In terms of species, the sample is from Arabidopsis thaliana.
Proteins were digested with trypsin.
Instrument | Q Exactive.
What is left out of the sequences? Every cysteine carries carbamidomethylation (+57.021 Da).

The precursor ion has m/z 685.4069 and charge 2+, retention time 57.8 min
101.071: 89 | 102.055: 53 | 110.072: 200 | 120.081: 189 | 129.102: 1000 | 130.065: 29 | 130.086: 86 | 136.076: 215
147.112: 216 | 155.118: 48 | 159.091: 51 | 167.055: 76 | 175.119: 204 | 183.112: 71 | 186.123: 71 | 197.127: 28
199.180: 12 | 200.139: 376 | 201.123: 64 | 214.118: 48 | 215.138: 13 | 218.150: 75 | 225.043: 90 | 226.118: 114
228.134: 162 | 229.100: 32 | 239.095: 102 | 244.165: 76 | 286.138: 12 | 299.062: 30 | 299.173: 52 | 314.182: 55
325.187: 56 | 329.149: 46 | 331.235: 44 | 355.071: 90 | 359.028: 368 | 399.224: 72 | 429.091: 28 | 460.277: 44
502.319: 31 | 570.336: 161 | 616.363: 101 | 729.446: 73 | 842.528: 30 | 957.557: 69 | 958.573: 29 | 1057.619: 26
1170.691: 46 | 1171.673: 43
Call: AKNVDILGVELAK
Chance of being right: 99%
Chemical formula: C61H108N16O19; Intensity explained: 47%; Bonds covered: 10 of 12; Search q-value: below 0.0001; Observed mass: 1368.799 Da; Order not shown by the fragments: A1-K2, G8-V9
Matched peaks:
y1-H2O	129.102
b2	200.139
y1	147.112
y6	616.363
y1-NH3	130.086
y2	218.150
y7	729.446
internal-DILG	399.224
b2-NH3	183.112
y9	957.557
y2-NH3	201.123
b3	314.182
imm(E)	102.055
y11	1170.691
y3	331.235
y4	460.277
y8	842.528
internal-GVE	286.138